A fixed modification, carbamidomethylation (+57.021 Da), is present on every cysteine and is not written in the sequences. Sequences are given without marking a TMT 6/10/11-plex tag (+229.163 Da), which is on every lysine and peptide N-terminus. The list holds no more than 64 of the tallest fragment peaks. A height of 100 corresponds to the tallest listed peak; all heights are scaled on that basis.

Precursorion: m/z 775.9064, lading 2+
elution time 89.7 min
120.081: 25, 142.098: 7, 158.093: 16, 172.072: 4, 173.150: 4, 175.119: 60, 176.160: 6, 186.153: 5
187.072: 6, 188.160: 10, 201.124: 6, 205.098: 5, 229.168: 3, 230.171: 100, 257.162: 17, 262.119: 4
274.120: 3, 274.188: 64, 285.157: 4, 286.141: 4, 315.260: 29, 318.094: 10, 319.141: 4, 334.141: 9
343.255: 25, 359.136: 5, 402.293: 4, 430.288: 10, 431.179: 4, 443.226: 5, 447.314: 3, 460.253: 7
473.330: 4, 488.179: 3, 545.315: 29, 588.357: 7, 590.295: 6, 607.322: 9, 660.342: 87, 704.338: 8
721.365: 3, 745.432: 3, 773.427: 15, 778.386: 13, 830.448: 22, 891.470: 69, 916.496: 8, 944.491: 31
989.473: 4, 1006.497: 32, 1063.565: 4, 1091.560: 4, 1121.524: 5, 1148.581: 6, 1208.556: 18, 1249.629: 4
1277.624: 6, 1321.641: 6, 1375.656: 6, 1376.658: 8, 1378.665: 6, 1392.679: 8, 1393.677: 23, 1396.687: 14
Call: LSDDIGNFGEVR
Chance of being right: 99%
Modified residues: only the fixed ones; Elemental formula: C64[13C]4H108N17[15N]O23; Calculated monoisotopic mass: 1549.7939 Da; Precursor error: +2.8 ppm; Intensity explained: 85%; Backbone bonds with an ion: 11 of 11; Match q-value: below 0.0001; From protein: Sodium- and chloride-dependent glycine transporter 1 (Slc6a9, P28571); Location: 262-273; Protein's organism: Mus musculus; Order taken from the database: none
Assignments:
120.081: 25 (imm F), 142.098: 7 (unknown), 158.093: 16 (y1-NH3), 172.072: 4 (internal GN), 173.150: 4 (unknown), 175.119: 60 (y1), 176.160: 6 (unknown), 186.153: 5 (unknown)
187.072: 6 (internal GE), 188.160: 10 (unknown), 201.124: 6 (unknown), 205.098: 5 (internal FG), 229.168: 3 (unknown), 230.171: 100 (tag ion), 257.162: 17 (y2-NH3), 262.119: 4 (internal NF)
274.120: 3 (unknown), 274.188: 64 (y2), 285.157: 4 (internal IGN), 286.141: 4 (internal DIG), 315.260: 29 (a1), 318.094: 10 (internal SDD), 319.141: 4 (internal GNF), 334.141: 9 (internal FGE)
343.255: 25 (b1), 359.136: 5 (unknown), 402.293: 4 (a2), 430.288: 10 (b2), 431.179: 4 (internal SDDI), 443.226: 5 (y4-NH3), 447.314: 3 (unknown), 460.253: 7 (y4)
473.330: 4 (unknown), 488.179: 3 (unknown), 545.315: 29 (b3), 588.357: 7 (unknown), 590.295: 6 (y5-NH3), 607.322: 9 (y5), 660.342: 87 (b4), 704.338: 8 (y6-NH3)
721.365: 3 (y6), 745.432: 3 (a5), 773.427: 15 (b5), 778.386: 13 (y7), 830.448: 22 (b6), 891.470: 69 (y8), 916.496: 8 (a7), 944.491: 31 (b7)
989.473: 4 (y9-NH3), 1006.497: 32 (y9), 1063.565: 4 (a8), 1091.560: 4 (b8), 1121.524: 5 (y10), 1148.581: 6 (b9), 1208.556: 18 (y11), 1249.629: 4 (a10)
1277.624: 6 (b10), 1321.641: 6 (unknown), 1375.656: 6 (unknown), 1376.658: 8 (unknown), 1378.665: 6 (unknown), 1392.679: 8 (unknown), 1393.677: 23 (unknown), 1396.687: 14 (unknown)

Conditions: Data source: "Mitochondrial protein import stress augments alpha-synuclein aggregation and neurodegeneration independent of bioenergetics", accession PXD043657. Species: Mus musculus. The proteins had been digested by trypsin. Acquisition instrument: Orbitrap Fusion Lumos.